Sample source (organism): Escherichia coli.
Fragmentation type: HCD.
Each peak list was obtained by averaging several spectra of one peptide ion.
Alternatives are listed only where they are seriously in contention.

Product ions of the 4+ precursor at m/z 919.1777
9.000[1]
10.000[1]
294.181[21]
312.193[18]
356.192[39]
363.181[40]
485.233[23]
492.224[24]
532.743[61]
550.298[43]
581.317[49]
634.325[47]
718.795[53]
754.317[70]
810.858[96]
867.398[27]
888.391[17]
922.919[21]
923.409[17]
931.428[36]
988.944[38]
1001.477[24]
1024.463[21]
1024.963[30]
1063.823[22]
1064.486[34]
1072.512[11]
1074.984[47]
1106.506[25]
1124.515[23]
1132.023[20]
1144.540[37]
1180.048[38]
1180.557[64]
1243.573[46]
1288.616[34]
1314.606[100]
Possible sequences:
1. N(+0.98)QLEVMREQDAPITADQLLAPC(+57.02)DGERTEEGMR [low, 55%]
2. NQLEVMR(+0.98)EQDAPITADQLLAPC(+57.02)DGERTEEGMR [very low, 25%]
3. NQLEVMREQ(+0.98)DAPITADQLLAPC(+57.02)DGERTEEGMR [very low, 5%]
The peaks do not settle the modification site.
Protein match: Malate synthase A (aceB, P08997)
Residues: 388-419
Peak assignments (top candidate): internal-PIT-H2O (294.181), internal-PIT (312.193), y_3 (363.181), y_4 (492.224), y_9 2+ (532.743), y_12 2+ (718.795), y_13 2+ (754.317), y_14 2+ (810.858), y_15 2+ (867.398), y_16-NH3 2+ (922.919), y_16-NH3 2+ iso1 (923.409), y_16 2+ (931.428), y_17 2+ (988.944), b_8 (1001.477), y_18 2+ (1024.463), y_18 2+ iso1 (1024.963), y_9 (1064.486), y_19 2+ (1074.984), y_29 3+ (1106.506), y_21 2+ (1180.048), y_21 2+ iso1 (1180.557)